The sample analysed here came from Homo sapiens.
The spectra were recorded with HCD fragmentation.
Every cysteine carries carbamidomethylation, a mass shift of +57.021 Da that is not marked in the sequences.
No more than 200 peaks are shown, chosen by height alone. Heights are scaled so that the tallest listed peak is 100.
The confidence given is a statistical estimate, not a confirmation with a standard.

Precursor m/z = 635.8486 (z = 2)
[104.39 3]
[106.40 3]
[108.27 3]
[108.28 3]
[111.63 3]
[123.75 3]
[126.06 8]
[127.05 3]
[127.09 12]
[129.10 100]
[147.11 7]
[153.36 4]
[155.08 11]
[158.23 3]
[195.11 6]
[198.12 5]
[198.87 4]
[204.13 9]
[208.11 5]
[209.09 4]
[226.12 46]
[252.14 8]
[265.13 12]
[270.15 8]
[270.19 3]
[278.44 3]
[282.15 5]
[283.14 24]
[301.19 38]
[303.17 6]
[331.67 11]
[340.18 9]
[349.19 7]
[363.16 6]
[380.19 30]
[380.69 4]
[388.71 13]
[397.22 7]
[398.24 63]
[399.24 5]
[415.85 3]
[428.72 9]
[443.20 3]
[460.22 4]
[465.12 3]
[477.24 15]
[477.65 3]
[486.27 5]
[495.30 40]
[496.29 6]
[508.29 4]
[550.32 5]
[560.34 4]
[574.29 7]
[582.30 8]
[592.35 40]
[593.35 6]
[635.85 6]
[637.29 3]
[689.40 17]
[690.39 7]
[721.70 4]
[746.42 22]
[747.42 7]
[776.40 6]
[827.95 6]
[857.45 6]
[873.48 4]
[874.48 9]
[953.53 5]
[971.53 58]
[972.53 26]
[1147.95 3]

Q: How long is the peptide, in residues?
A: The peptide is 13 residues long.

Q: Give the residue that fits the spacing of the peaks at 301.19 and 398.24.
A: The gap comes to 97.05. The residue that fits is proline (P), residue mass 97.05.

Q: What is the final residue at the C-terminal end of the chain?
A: The residue is lysine (K).

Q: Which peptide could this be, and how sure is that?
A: GNKPQGPPPPPGK [0.99]

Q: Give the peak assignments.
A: 127.09 internal-GP-CO, 129.10 y_1-H2O+, 147.11 y_1+, 155.08 internal-GP, 195.11 internal-PP, 198.12 internal-PQ-CO, 204.13 y_2+, 226.12 internal-PQ, 252.14 internal-GPP, 282.15 b_3-H2O+, 283.14 b_3-NH3+, 301.19 y_3+, 331.67 b_7-NH3++, 340.18 b_7++, 349.19 internal-GPPP, 380.19 b_4-NH3+, 388.71 b_8++, 397.22 b_4+, 398.24 y_4+, 399.24 y_4+ isotope, 428.72 b_9-NH3++, 477.24 b_10-NH3++, 486.27 y_10++, 495.30 y_5+, 496.29 y_5+ isotope, 550.32 y_11++, 582.30 b_6+, 592.35 y_6+, 593.35 y_6+ isotope, 635.85 precursor++, 689.40 y_7+, 746.42 y_8+, 747.42 y_8+ isotope, 776.40 b_8+, 857.45 y_9-NH3+, 874.48 y_9+, 971.53 y_10+, 972.53 y_10+ isotope